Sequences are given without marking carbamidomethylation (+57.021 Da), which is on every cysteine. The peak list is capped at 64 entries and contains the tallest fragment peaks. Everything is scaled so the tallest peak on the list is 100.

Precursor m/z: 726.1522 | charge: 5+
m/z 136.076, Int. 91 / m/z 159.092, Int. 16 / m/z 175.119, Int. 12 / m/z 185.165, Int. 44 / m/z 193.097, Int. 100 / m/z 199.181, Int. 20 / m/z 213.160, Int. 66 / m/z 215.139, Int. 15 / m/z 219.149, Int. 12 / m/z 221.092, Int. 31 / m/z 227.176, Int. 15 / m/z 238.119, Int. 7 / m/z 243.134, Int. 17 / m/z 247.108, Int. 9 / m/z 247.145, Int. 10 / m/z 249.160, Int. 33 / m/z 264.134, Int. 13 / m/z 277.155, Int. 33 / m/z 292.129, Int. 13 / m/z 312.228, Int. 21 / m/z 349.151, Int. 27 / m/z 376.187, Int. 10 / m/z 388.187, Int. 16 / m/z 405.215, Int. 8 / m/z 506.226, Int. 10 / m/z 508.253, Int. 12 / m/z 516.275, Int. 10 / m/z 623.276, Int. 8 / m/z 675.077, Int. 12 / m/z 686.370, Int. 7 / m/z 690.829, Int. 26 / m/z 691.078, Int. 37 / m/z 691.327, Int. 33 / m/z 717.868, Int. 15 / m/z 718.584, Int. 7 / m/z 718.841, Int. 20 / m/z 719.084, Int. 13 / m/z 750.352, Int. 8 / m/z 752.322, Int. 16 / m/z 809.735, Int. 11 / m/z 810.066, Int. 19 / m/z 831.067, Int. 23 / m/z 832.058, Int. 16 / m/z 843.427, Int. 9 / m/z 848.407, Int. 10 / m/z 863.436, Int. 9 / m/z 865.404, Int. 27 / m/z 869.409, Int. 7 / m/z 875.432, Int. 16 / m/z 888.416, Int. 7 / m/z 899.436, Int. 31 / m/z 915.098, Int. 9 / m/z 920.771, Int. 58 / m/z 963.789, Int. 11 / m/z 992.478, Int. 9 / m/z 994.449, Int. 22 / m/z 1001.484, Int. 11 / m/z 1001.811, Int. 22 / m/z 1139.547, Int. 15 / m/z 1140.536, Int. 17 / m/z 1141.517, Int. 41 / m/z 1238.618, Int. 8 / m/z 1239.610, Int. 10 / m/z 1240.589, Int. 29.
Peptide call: GYQYLLEPGDFRHWNEWGAFQPQM(ox)QSLRR via the M+1 peak - tentative / GYQYLLEPGDFRHWN(deam)EWGAFQPQM(ox)QSLRR - doubtful / GYQYLLEPGDFRHWNEWGAFQP(ox)QMQSLRR via the M+1 peak - doubtful
Protein match: Beta-crystallin B1 (CRYBB1, P53674)
Location: 203-231
Protein's organism: Homo sapiens
Neutral mass: 3625.725 Da (M+1 peak)
Annotation, assuming the first:
193.097 → a2
136.076 → imm(Y)
221.092 → b2
349.151 → b3
875.432 → y14++
159.092 → imm(W)
717.868 → y12++
175.119 → y1
516.275 → y8++
843.427 → y14-CH4SO++
405.215 → QYL internal
750.352 → b18+++

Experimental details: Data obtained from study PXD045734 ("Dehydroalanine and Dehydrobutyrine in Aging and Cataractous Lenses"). The sample was taken from Homo sapiens. Experimental condition: material: lens fiber cells; extract: urea-soluble fraction; lens region: inner nucleus. Protease for the digest: trypsin. Instrument: Q Exactive; fragmentation: HCD.